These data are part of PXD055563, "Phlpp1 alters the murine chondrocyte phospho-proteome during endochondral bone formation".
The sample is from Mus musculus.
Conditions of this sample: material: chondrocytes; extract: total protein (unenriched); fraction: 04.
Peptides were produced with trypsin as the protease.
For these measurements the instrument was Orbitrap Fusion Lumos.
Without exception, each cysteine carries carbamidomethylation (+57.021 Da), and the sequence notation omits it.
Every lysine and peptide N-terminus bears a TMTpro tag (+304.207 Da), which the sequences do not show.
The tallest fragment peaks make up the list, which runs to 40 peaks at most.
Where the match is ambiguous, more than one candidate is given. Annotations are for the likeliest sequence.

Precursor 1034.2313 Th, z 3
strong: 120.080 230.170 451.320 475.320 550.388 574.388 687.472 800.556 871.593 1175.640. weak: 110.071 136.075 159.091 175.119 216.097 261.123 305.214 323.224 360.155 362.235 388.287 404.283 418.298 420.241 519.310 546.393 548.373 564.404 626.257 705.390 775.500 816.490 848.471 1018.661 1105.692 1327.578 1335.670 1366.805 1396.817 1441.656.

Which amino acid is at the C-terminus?
Lysine, written K.

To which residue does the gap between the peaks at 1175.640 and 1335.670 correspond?
The distance between the peaks is 160.030, which fits the residue mass of cysteine (C) with carbamidomethylation, 160.031.

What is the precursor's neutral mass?
It is 3099.672 Da, since (m/z − 1.00728) × 3 gives that value.

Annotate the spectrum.
451.320 [y1 +K] | 550.388 [y2 +V] | 816.490 [y4 +EH] | 1175.640 [y7 +PFD] | 1335.670 [y8 +C] | 362.235 [b1 +G] | 475.320 [b2 +L] | 574.388 [b3 +V] | 687.472 [b4 +L] | 800.556 [b5 +I] | 871.593 [b6 +A] | 1018.661 [b7 +F] | 1105.692 [b8 +S] | 1396.817 [b10 +QY] | 546.393 [a3] | 216.097 [internal SQ] | 360.155 [internal PFD] | 626.257 [internal PFDEH] | 110.071 [imm. H] | 120.080 [imm. F] | 136.075 [imm. Y] | 305.214 [cleaved tag]

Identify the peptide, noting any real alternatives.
{"GLVLIAFSQYLQQCPFDEHVK": "confident, 99%"}

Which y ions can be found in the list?
y1, y2, y4, y7 and y8.

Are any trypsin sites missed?
No missed sites.

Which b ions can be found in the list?
b1, b2, b3, b4, b5, b6, b7, b8 and b10.

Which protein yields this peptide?
Albumin (ALB, P02769, Bos taurus), residues 45 to 65.